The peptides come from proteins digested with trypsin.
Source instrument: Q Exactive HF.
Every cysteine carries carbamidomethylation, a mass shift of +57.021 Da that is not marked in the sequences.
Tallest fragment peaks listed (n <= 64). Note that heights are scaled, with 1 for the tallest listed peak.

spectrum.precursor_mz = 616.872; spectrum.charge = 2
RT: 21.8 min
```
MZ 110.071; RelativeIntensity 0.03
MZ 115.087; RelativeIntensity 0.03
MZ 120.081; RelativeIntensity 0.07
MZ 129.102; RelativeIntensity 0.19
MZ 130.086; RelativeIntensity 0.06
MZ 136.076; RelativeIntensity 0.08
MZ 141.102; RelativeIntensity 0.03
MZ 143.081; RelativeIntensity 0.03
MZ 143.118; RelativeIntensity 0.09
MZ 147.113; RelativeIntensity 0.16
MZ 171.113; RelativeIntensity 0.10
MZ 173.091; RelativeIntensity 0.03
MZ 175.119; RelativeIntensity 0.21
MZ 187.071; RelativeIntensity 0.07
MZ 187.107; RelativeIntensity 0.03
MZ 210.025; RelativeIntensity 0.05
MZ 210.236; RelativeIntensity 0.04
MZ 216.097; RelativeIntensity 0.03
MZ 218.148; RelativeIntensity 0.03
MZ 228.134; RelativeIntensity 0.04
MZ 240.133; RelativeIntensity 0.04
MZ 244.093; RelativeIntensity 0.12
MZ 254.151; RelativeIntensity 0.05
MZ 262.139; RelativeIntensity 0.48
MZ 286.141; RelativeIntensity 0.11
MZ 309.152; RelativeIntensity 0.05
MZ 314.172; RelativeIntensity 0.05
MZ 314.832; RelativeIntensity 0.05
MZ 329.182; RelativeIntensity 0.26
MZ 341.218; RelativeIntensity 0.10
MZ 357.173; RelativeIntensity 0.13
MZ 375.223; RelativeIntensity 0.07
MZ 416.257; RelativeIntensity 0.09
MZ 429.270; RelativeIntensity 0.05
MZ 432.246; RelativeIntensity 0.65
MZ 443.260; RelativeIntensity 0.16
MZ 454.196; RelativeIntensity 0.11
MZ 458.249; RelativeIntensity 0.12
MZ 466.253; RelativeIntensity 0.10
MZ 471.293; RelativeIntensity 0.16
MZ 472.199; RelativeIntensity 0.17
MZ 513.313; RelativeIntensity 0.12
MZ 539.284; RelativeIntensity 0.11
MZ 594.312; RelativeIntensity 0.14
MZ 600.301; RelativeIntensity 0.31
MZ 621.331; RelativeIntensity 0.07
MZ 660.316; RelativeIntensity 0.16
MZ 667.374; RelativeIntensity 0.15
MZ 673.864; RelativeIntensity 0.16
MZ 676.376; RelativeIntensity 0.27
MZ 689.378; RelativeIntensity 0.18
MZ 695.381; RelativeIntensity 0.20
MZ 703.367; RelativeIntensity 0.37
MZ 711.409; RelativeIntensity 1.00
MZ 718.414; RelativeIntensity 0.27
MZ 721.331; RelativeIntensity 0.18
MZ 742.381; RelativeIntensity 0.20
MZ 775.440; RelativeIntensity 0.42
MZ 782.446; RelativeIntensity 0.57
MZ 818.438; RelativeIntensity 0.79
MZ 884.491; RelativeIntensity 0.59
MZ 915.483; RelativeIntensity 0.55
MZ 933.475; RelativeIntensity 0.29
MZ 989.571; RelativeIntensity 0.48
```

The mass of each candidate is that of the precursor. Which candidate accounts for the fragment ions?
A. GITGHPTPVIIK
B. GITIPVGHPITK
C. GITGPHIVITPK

C
Matching b and y ions: 3 for A, 3 for B and 6 for C.

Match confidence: probable, 95%
Assignments: 989.571 is b10; 775.440 is b8; 676.376 is b7; 329.182 is b4; 129.102 is y1-H2O; 147.113 is y1; 171.113 is b2; 143.118 is a2; 130.086 is y1-NH3; 254.151 is b3-H2O; 110.071 is immonium H